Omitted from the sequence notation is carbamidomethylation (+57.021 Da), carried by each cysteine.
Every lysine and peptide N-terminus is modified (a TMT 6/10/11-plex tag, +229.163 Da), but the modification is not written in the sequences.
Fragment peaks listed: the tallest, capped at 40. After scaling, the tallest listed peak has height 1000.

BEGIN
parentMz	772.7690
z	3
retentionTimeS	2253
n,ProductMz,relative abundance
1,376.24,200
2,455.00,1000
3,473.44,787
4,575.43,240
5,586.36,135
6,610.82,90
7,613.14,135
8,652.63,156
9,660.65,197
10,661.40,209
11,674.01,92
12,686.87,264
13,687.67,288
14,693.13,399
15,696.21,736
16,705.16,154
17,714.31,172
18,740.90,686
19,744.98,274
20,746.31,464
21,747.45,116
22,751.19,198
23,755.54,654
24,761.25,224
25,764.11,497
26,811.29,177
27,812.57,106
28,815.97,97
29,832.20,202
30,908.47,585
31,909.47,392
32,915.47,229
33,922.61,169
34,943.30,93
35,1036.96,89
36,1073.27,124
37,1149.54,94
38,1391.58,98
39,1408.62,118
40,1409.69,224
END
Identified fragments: y1 at 376.24, y2 at 473.44, y3 at 586.36, y5 at 714.31, y7 at 908.47, b10 at 1149.54, b11²⁺ at 610.82, b12²⁺ at 661.40, b18²⁺ at 922.61, b7²⁺ or y7²⁺ at 455.00, b10²⁺ or y10-H2O²⁺ at 575.43, y13²⁺ or b13²⁺ at 705.16, b6 or y6 at 811.29, b13 or y13 at 1408.62, y7 isotope at 909.47
Shortlist: {"HGGVCAPAAVATSPPGAIPK": "99%"}
Modifications: only the fixed ones
Precursor mass error: +1.1 ppm
Explained intensity: 41%
Bonds covered: 8 of 19
Source protein: Transforming acidic coiled-coil-containing protein 3 (TACC3, Q9Y6A5)
Residues: 238-257

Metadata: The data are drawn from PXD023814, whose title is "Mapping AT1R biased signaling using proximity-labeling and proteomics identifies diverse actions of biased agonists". Organism of origin: Homo sapiens. The sample: material: cells (streptavidin-enriched proximity-labeled proteins); genotype: doxycycline-inducible AT1R-APEX overexpression; extract: biotin-streptavidin enrichment; method: TMT multiplexed labeling, Orbitrap. Protease: trypsin. The fragmentation method was CID. Fragment tolerance: 0.5 m/z.